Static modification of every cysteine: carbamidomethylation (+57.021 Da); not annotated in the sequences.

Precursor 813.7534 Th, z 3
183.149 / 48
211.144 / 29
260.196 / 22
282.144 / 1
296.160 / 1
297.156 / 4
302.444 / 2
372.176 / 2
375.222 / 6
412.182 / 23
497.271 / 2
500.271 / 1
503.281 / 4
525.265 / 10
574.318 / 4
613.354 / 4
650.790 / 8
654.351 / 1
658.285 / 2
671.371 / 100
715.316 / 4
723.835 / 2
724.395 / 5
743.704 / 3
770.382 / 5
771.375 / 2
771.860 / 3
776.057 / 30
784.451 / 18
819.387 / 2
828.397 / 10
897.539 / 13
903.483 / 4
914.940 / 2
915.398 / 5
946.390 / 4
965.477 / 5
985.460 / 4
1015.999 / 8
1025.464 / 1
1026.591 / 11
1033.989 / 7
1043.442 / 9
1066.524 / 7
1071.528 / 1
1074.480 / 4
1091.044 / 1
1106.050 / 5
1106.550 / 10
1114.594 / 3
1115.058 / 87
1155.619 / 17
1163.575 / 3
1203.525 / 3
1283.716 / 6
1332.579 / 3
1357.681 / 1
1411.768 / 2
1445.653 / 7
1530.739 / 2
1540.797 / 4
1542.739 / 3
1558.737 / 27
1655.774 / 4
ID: LPPTTTCQQ[Deamidated]QKEELLPAQDIK
Estimated confidence: likely, 65%
Next best: LPPTTTCQ[Deamidated]QQKEELLPAQDIK [long shot, 25%]; LPPTTTCQQQ[Deamidated]KEELLPAQDIK [long shot, 10%]
The doubt is over which residue is modified.
Source protein: Complement factor B (CFB, P00751) | Protein positions: 609-629 | Organism: Homo sapiens | Measured neutral mass: 2438.238 Da
Fragment assignments under the best match: a2 (183.149); b2 (211.144); y2 (260.196); int. PPT (296.160); int. PAQ (297.156); int. EEL (372.176); y3 (375.222); int. PAQD (412.182); int. KEEL (500.271); y4 (503.281); int. PAQDI (525.265); y5 (574.318); y6-NH3 (654.351); int. PPTTTC (658.285); y6 (671.371); y19+++ (743.704); b7 (771.375); b13++ (771.860); y20+++ (776.057); y7 (784.451); b14-H2O++ (819.387); b14++ (828.397); y8 (897.539); y16++ (965.477); y17++ (1015.999); y9 (1026.591); y18++ (1066.524); y19-H2O++ (1106.050); y19-NH3++ (1106.550); y19++ (1115.058); y10 (1155.619); y20++ (1163.575); y11 (1283.716); y12 (1411.768); y13 (1540.797); b14 (1655.774)

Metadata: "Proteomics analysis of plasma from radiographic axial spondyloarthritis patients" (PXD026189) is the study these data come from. Species sampled: Homo sapiens. Sample details: material: depleted plasma; treatment: adalimumab; clinical group: axial spondyloarthritis, non-responder. The peptides come from proteins digested with trypsin. The spectra were recorded on Q Exactive HF.